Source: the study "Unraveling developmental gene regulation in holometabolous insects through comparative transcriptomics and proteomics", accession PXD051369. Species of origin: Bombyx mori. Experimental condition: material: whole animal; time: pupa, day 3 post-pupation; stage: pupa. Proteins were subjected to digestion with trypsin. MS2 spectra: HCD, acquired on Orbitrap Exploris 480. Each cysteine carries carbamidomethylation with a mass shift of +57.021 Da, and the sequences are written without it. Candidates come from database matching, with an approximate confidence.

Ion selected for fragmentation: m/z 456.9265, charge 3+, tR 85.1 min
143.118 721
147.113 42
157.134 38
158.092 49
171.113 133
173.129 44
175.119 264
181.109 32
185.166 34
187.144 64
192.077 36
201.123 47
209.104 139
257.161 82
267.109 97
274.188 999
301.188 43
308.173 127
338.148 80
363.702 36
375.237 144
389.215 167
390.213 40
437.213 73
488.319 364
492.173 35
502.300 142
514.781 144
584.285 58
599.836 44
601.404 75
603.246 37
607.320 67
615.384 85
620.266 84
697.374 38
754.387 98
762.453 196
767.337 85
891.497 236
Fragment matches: 175.12: y1; 274.19: y2; 389.22: y3; 502.30: y4; 615.38: y5; 762.45: y6; 891.50: y7; 514.78: y8^2; 599.84: y10^2; 171.11: b2; 607.32: b6; 754.39: b7; 158.09: y1-NH3; 257.16: y2-NH3; 143.12: a2; 181.11: internal-AH-CO; 209.10: internal-AH; 267.11: internal-HE; 308.17: internal-VAH; 338.15: internal-AHE; 437.21: internal-VAHE
Leading candidate: GLVAHEFIIDVR
Probability: 99%
Elemental formula: C63H101N17O17
Precursor error: +1.1 ppm
Intensity explained: 75%
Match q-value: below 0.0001
Species: Bombyx mori
Neutral mass: 1367.758 Da